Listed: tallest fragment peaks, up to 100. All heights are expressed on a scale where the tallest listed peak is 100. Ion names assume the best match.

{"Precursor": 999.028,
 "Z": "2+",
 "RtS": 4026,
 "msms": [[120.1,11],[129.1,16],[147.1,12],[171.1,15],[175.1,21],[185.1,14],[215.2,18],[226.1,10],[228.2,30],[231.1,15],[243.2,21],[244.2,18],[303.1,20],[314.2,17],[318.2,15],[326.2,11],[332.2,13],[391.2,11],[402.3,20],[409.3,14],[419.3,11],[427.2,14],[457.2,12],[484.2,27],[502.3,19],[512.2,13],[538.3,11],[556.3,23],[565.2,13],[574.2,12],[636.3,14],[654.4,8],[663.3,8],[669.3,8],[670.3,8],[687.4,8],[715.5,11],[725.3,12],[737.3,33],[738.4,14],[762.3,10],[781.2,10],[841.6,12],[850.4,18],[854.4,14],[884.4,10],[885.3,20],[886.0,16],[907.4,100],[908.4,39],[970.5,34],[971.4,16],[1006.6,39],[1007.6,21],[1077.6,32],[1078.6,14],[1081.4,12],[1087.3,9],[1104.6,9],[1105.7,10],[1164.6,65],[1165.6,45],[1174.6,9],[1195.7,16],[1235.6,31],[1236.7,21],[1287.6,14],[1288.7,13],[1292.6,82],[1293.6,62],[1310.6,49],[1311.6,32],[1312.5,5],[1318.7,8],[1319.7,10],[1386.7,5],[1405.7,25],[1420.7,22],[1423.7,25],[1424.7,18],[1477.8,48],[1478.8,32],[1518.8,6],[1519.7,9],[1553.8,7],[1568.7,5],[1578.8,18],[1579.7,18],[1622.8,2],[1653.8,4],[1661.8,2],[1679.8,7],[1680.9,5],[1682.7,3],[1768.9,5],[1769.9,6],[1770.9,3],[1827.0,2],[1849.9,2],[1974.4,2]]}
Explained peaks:
ion	m/z
y1	175.1
y2	303.1
y3	402.3
y4	565.2
y5	636.3
y6	737.3
y7	850.4
y8	907.4
y9	1006.6
y10	1077.6
y11	1164.6
y12	1235.6
y13	1292.6
y14	1420.7
y15	1477.8
y16	1578.8
y17	1679.8
y18	1827.0
b2	171.1
b3	318.2
b4	419.3
b8	762.3
y17-H2O	1661.8
b5-H2O	502.3
b7-H2O	687.4
a4	391.2
immonium F	120.1
y6+i	738.4
y8+i	908.4
y9+i	1007.6
y10+i	1078.6
y11+i	1165.6
y12+i	1236.7
y13+i	1293.6
y15+i	1478.8
y16+i	1579.7
y17+i	1680.9
Match: AVFTTGQGASAVGLTAYVQR
How sure: 99%
Chemical formula: C88H141N25O28 | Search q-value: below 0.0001 | Precursor neutral mass: 1996.041 Da

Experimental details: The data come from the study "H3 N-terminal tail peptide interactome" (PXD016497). Organism(s): Xenopus laevis. Enzymatic digestion was performed using trypsin. Fragment spectra were generated by HCD and measured on Orbitrap Fusion. Fragment m/z values are accurate only to about 0.5.